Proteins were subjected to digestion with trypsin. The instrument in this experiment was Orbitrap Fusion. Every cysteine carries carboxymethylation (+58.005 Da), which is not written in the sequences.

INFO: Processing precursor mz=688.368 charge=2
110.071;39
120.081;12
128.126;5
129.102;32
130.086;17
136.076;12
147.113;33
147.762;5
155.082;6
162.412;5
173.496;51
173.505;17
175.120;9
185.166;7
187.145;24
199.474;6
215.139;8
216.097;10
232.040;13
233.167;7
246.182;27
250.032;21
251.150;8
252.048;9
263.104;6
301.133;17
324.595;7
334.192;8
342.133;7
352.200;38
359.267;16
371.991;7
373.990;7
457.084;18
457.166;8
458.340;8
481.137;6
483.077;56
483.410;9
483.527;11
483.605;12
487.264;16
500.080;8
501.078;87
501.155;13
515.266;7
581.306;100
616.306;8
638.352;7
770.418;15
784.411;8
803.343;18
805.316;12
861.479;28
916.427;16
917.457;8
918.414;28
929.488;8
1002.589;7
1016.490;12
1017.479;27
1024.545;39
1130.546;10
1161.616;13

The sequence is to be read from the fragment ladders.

The precursor has m/z 688.368 and charge 2+, which gives a neutral mass of 1374.721 Da.

y series, read from the C-terminus, beginning at water plus a proton (19.018):
y1 147.113: +128.095 = K
y2 246.182: +99.069 = V
y3 359.267: +113.085 = L/I
y4 458.340: +99.073 = V
y ion 861.479: +403.139 = unidentified residues
y ion 1024.545: +163.066 = Y
y ion 1161.616: +137.071 = H
Going from the last y ion to the whole peptide (MH+): 214.11 = a gap that could be D + V, or L/I + T

b ions in order from the N-terminus, measured from a proton (1.007):
b2 215.139: +214.132 = a gap that could be L/I + T
b3 352.200: +137.061 = H
b4 515.266: +163.066 = Y
b6 805.316: +290.050 = a gap that could be C(+58.01) + E
b7 918.414: +113.098 = L/I
b8 1017.479: +99.065 = V
b9 1130.546: +113.067 = L/I
MH+ less water exceeds the last b ion by 227.17, corresponding to a gap that could be K + V

Partial sequence: [gap 214.132]HY[gap 290.050]LVLVK. L stands for leucine or isoleucine, which have the same mass.

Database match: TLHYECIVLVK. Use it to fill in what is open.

214.132 = TL (calculated 214.132)
290.050 = EC(cm) (calculated 290.057)
Total: 1374.722 Da calculated, 1374.721 Da from the precursor.

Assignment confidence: high, 99%
Peak assignments:
m/z 147.113: y(1)
m/z 246.182: y(2)
m/z 359.267: y(3)
m/z 458.340: y(4)
m/z 861.479: y(7)
m/z 1024.545: y(8)
m/z 1161.616: y(9)
m/z 581.306: y(9)++
m/z 215.139: b(2)
m/z 352.200: b(3)
m/z 515.266: b(4)
m/z 805.316: b(6)
m/z 918.414: b(7)
m/z 1017.479: b(8)
m/z 1130.546: b(9)
m/z 129.102: y(1)-H2O
m/z 130.086: y(1)-NH3
m/z 334.192: b(3)-H2O
m/z 187.145: a(2)
m/z 251.150: int. LH
m/z 301.133: int. HY
m/z 487.264: int. CIVL
m/z 110.071: H immonium
m/z 136.076: Y immonium